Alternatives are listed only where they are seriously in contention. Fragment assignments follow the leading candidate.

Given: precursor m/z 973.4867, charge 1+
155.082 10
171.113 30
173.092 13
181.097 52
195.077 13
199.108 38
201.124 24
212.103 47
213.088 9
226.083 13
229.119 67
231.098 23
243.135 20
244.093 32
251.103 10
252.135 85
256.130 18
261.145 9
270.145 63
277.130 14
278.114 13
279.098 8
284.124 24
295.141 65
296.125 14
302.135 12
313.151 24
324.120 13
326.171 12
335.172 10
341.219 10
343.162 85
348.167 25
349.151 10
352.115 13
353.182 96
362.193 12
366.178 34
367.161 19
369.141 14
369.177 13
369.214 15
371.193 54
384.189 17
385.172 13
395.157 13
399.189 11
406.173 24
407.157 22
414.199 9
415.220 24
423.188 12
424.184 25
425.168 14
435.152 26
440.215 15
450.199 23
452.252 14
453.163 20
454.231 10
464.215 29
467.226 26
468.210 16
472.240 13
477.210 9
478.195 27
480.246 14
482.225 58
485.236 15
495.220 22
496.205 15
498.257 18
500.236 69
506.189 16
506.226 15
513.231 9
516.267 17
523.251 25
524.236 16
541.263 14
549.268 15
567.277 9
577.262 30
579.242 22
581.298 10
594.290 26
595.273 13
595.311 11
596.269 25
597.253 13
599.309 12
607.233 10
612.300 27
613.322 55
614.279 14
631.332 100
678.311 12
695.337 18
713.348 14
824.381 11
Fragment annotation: 631.332 (y6+); 252.135 (internal PTA-H2O); 343.162 (b3+); 500.236 (internal PTATE); 229.119 (b2+); 295.141 (internal NPT-H2O); 270.145 (internal PTA); 613.322 (y6-H2O+); 371.193 (internal PTAT); 612.300 (b6+); 594.290 (b6-H2O+); 523.251 (b5-H2O+); 415.220 (y4-H2O+); 201.124 (a2+); 284.124 (internal ATE-H2O); 313.151 (internal NPT); 243.135 (y2-H2O+); 695.337 (b7-H2O+); 516.267 (y5-H2O+); 384.189 (internal NPTA); 524.236 (b5-NH3+); 440.215 (b4+); 713.348 (b7+); 541.263 (b5+); 595.273 (b6-NH3+); 302.135 (internal ATE); 362.193 (y3+); 423.188 (b4-NH3+); 824.381 (b8-H2O+); 261.145 (y2+)
Leading candidate: VENPTATEI - 99%
Modifications: none; Formula: C41H68N10O17; Calculated monoisotopic mass: 972.4764 Da; Mass error: +3.1 ppm; Protein match: Signal recognition particle 19 kDa protein (SRP19, P09132); Residues: 41-49; Species: Homo sapiens

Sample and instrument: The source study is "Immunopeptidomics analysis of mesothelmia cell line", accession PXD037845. Species: Homo sapiens. No protease was used to prepare these peptides. MS/MS acquired on Orbitrap Fusion.